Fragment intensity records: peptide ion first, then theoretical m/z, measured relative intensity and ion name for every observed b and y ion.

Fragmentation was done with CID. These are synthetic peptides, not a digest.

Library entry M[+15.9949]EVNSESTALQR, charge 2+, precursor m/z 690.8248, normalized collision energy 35
277.085 22 b(2)
303.178 18 y(2)
338.193 1 y(6)++
376.154 52 b(3)
416.262 31 y(3)
446.230 1 y(8)++
487.299 26 y(4)
490.197 17 b(4)
503.252 1 y(9)++
552.786 2 y(10)++
577.229 11 b(5)
588.346 20 y(5)
617.307 1 y(11)++
675.378 54 y(6)
706.271 9 b(6)
793.303 5 b(7)
804.421 28 y(7)
891.453 44 y(8)
894.351 4 b(8)
965.388 10 b(9)
1005.496 100 y(9)
1078.472 12 b(10)
1104.564 41 y(10)
1206.531 10 b(11)
1233.607 1 y(11)

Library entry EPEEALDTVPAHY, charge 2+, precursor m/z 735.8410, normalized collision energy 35
227.103 1 b(2)
319.140 8 y(2)
356.145 1 b(3)
390.177 1 y(3)
458.232 1 y(8)++
485.188 1 b(4)
487.230 100 y(4)
493.751 1 y(9)++
556.225 1 b(5)
558.272 1 y(10)++
586.298 14 y(5)
622.793 2 y(11)++
645.304 3 b(12)++
669.309 3 b(6)
671.320 1 y(12)++
687.346 14 y(6)
784.336 5 b(7)
802.373 32 y(7)
885.384 2 b(8)
915.457 19 y(8)
984.452 12 b(9)
986.494 8 y(9)
1081.505 1 b(10)
1115.537 2 y(10)
1152.542 1 b(11)
1244.579 1 y(11)
1289.601 1 b(12)
1341.632 1 y(12)

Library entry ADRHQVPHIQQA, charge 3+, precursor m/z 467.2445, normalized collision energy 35
172.090 1 b(3)++
187.071 1 b(2)
218.114 5 y(2)
240.619 2 b(4)++
304.649 14 b(5)++
343.172 1 b(3)
346.172 2 y(3)
347.188 1 y(6)++
354.183 45 b(6)++
396.722 1 y(7)++
402.709 2 b(7)++
459.256 2 y(4)
460.751 3 y(8)++
471.239 12 b(8)++
480.231 9 b(4)
527.781 27 b(9)++
591.810 100 b(10)++
607.331 1 y(10)++
608.290 2 b(5)
655.839 91 b(11)++
664.845 8 y(11)++
693.368 11 y(6)
707.358 8 b(6)
792.436 1 y(7)
804.411 1 b(7)
920.495 1 y(8)
941.470 1 b(8)
1054.554 1 b(9)

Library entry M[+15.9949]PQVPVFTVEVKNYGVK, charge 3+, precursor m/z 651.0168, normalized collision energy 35
245.095 3 b(2)
246.181 1 y(2)
303.203 1 y(3)
354.706 1 y(6)++
373.154 4 b(3)
404.240 6 y(7)++
466.266 1 y(4)
468.761 2 y(8)++
472.222 7 b(4)
518.295 4 y(9)++
568.819 4 y(10)++
580.309 10 y(5)
642.353 12 y(11)++
668.344 2 b(6)
686.371 1 b(12)++
691.888 4 y(12)++
708.404 10 y(6)
740.414 100 y(13)++
743.392 2 b(13)++
789.948 61 y(14)++
807.472 7 y(7)
815.412 3 b(7)
824.924 1 b(14)++
853.977 16 y(15)++
902.504 18 y(16)++
902.969 18 b(16)++
916.460 5 b(8)
936.515 9 y(8)
1015.528 1 b(9)
1035.583 3 y(9)
1136.631 2 y(10)
1144.571 1 b(10)
1243.639 1 b(11)
1283.699 1 y(11)
1382.768 1 y(12)
1479.821 1 y(13)

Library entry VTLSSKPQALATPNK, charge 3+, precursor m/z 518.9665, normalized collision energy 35
147.113 1 y(1)
201.123 16 b(2)
230.132 1 y(4)++
261.156 1 y(2)
265.650 1 y(5)++
308.687 1 b(6)++
314.207 1 b(3)
322.192 1 y(6)++
357.213 1 b(7)++
357.711 1 y(7)++
358.208 1 y(3)
401.239 3 b(4)
421.243 1 b(8)++
421.740 1 y(8)++
456.761 2 b(9)++
459.256 2 y(4)
470.267 3 y(9)++
488.271 1 b(5)
530.293 4 y(5)
534.314 3 y(10)++
548.822 1 b(11)++
577.830 12 y(11)++
599.346 1 b(12)++
616.366 1 b(6)
621.346 35 y(12)++
643.377 1 y(6)
647.872 1 b(13)++
677.888 100 y(13)++
704.893 1 b(14)++
713.419 1 b(7)
714.414 1 y(7)
728.412 20 y(14)++
841.478 1 b(8)
842.473 1 y(8)
912.515 1 b(9)
939.526 1 y(9)
1025.599 1 b(10)
1096.636 1 b(11)
1197.684 1 b(12)

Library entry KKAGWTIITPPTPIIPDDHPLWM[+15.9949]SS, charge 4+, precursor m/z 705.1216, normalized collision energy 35
257.197 1 b(2)
286.171 1 b(5)++
300.188 1 b(8)+++
328.234 1 b(3)
333.871 1 b(9)+++
336.695 1 b(6)++
340.117 1 y(3)
366.222 1 b(10)+++
385.256 1 b(4)
393.237 1 b(7)++
398.573 1 b(11)+++
432.255 1 b(12)+++
437.200 1 y(7)++
449.779 2 b(8)++
500.303 7 b(9)++
502.301 2 b(14)+++
526.197 1 y(4)
539.996 2 b(15)+++
548.829 1 b(10)++
552.227 1 y(9)++
571.335 1 b(5)
572.347 1 b(16)+++
597.356 1 b(11)++
600.753 11 y(10)++
610.689 1 b(17)+++
639.281 4 y(5)
647.880 5 b(12)++
649.031 5 b(18)+++
657.295 6 y(11)++
672.383 4 b(6)
694.718 2 b(19)+++
696.406 100 b(13)++
727.069 1 b(20)+++
736.333 1 y(6)
752.948 10 b(14)++
762.364 1 y(13)++
764.763 7 b(21)+++
785.467 3 b(7)
809.490 11 b(15)++
826.790 13 b(22)+++
861.414 1 y(15)++
873.392 1 y(7)
875.801 28 b(23)+++
898.551 5 b(8)
909.940 3 y(16)++
915.530 5 b(17)++
960.464 1 y(17)++
973.043 1 b(18)++
988.419 1 y(8)
999.599 8 b(9)
1041.573 1 b(19)++
1073.548 1 y(19)++
1096.651 1 b(10)
1103.446 1 y(9)
1146.641 1 b(21)++
1193.704 1 b(11)
1200.499 1 y(10)
1239.681 1 b(22)++
1245.622 1 y(22)++
1294.752 1 b(12)
1313.583 1 y(11)
1391.805 1 b(13)
1426.667 1 y(12)
1523.720 1 y(13)
1624.768 1 y(14)

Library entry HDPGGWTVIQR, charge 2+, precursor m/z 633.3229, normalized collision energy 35
253.093 33 b(2)
303.178 1 y(2)
350.146 1 b(3)
376.162 1 b(7)++
407.167 1 b(4)
416.262 2 y(3)
425.696 1 b(8)++
430.243 1 y(7)++
464.189 1 b(5)
482.238 1 b(9)++
507.280 5 y(9)++
515.330 2 y(4)
546.267 1 b(10)++
564.793 6 y(10)++
616.378 8 y(5)
650.268 2 b(6)
751.316 1 b(7)
802.457 2 y(6)
850.384 2 b(8)
859.478 2 y(7)
916.500 3 y(8)
963.468 1 b(9)
1013.553 100 y(9)
1091.527 1 b(10)
1128.580 6 y(10)

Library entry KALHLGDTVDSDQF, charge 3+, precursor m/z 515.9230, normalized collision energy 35
166.086 7 y(1)
200.139 1 b(2)
282.187 1 b(5)++
294.145 1 y(2)
310.698 1 b(6)++
313.223 1 b(3)
368.211 1 b(7)++
409.172 1 y(3)
418.735 2 b(8)++
450.282 1 b(4)
468.269 6 b(9)++
496.204 1 y(4)
525.783 5 b(10)++
563.366 1 b(5)
569.299 6 b(11)++
611.231 1 y(5)
620.388 1 b(6)
626.812 14 b(12)++
673.815 1 y(12)++
690.841 100 b(13)++
709.333 1 y(13)++
710.299 1 y(6)
735.415 1 b(7)
811.347 1 y(7)
836.462 1 b(8)
983.395 1 y(9)
1050.558 1 b(10)
1252.617 1 b(12)

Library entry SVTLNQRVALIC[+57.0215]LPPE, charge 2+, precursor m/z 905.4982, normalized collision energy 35
288.155 1 b(3)
342.166 97 y(3)
401.239 3 b(4)
455.250 10 y(4)
485.277 1 b(9)++
515.282 1 b(5)
584.331 12 y(10)++
598.362 3 b(11)++
615.281 31 y(5)
643.341 3 b(6)
648.361 1 y(11)++
678.377 9 b(12)++
705.382 4 y(12)++
728.365 17 y(6)
734.919 8 b(13)++
761.924 4 y(13)++
783.445 21 b(14)++
799.442 9 b(7)
812.448 7 y(14)++
831.972 16 b(15)++
841.449 19 y(7)
898.510 2 b(8)
912.486 2 y(8)
969.548 19 b(9)
1011.554 5 y(9)
1082.632 34 b(10)
1167.655 3 y(10)
1195.716 94 b(11)
1295.714 1 y(11)
1355.746 15 b(12)
1409.757 6 y(12)
1468.830 100 b(13)
1522.841 1 y(13)
1565.883 3 b(14)
1623.889 1 y(14)
1662.936 1 b(15)
1722.957 1 y(15)

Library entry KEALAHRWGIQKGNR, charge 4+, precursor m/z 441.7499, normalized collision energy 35
145.085 1 y(2)++
158.764 1 y(4)+++
165.095 1 b(3)++
175.119 6 y(1)
217.459 1 b(6)+++
237.643 2 y(4)++
239.145 2 y(6)+++
257.155 2 b(5)++
258.145 4 b(2)
258.152 4 y(7)+++
289.162 2 y(2)
301.672 2 y(5)++
320.179 1 y(8)+++
329.182 3 b(3)
331.519 2 b(8)+++
346.183 34 y(3)
350.526 2 b(9)+++
358.214 2 y(6)++
372.212 4 y(9)+++
386.725 2 y(7)++
388.221 11 b(10)+++
403.735 4 b(7)++
417.899 16 y(10)+++
441.578 1 y(11)+++
473.605 4 b(12)+++
474.278 26 y(4)
479.272 18 y(12)+++
479.764 18 y(8)++
492.613 2 b(13)+++
502.952 78 y(13)+++
513.303 9 b(5)
525.286 6 b(9)++
545.966 100 y(14)+++
557.815 12 y(9)++
581.828 13 b(10)++
602.337 4 y(5)
626.344 9 y(10)++
645.857 12 b(11)++
650.362 1 b(6)
661.863 10 y(11)++
709.904 2 b(12)++
715.421 1 y(6)
718.405 3 y(12)++
738.415 1 b(13)++
772.442 1 y(7)
806.463 1 b(7)
958.522 1 y(8)
1162.648 1 b(10)

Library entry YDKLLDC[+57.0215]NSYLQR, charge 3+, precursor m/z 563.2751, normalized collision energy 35
175.119 12 y(1)
204.100 5 b(3)++
208.634 2 y(3)++
279.098 15 b(2)
290.166 6 y(4)++
303.178 27 y(2)
317.184 10 b(5)++
333.682 4 y(5)++
374.697 5 b(6)++
390.704 13 y(6)++
407.193 11 b(3)
416.262 97 y(3)
454.713 16 b(7)++
470.719 31 y(7)++
511.734 30 b(8)++
520.277 28 b(4)
528.232 62 y(8)++
555.250 100 b(9)++
579.325 71 y(4)
584.774 6 y(9)++
633.361 49 b(5)
636.782 25 b(10)++
641.316 15 y(10)++
666.357 43 y(5)
693.324 13 b(11)++
705.364 48 y(11)++
748.388 38 b(6)
757.353 12 b(12)++
780.400 25 y(6)
908.418 9 b(7)
940.431 4 y(7)
1022.461 6 b(8)
1055.458 1 y(8)
1109.493 4 b(9)
1272.557 1 b(10)
1281.626 1 y(10)

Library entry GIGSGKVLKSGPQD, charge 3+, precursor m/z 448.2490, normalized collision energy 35
134.045 2 y(1)
171.113 10 b(2)
228.134 1 b(3)
250.645 1 b(6)++
262.103 1 y(2)
300.179 1 b(7)++
315.166 1 b(4)
316.156 1 y(6)++
356.721 1 b(8)++
359.156 1 y(3)
372.698 1 y(7)++
416.178 1 y(4)
420.769 2 b(9)++
422.232 1 y(8)++
464.285 1 b(10)++
486.280 1 y(9)++
492.795 2 b(11)++
500.283 1 b(6)
503.210 1 y(5)
514.790 3 y(10)++
541.322 1 b(12)++
558.306 3 y(11)++
586.817 100 y(12)++
599.351 1 b(7)
605.351 52 b(13)++
631.305 1 y(6)
643.359 1 y(13)++
712.435 2 b(8)
744.389 1 y(7)
840.530 1 b(9)
843.457 1 y(8)
1081.636 1 b(12)

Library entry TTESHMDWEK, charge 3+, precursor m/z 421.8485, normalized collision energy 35
147.113 1 y(1)
203.103 5 b(2)
276.155 1 y(2)
278.622 1 b(5)++
289.134 1 y(4)++
332.145 1 b(3)
344.142 1 b(6)++
354.655 1 y(5)++
401.655 100 b(7)++
419.177 1 b(4)
462.235 2 y(3)
466.700 4 y(7)++
494.695 1 b(8)++
531.221 24 y(8)++
556.236 1 b(5)
559.216 1 b(9)++
577.262 2 y(4)
581.745 11 y(9)++
687.277 1 b(6)
708.302 2 y(5)
802.304 1 b(7)
845.361 1 y(6)
932.393 1 y(7)
988.383 1 b(8)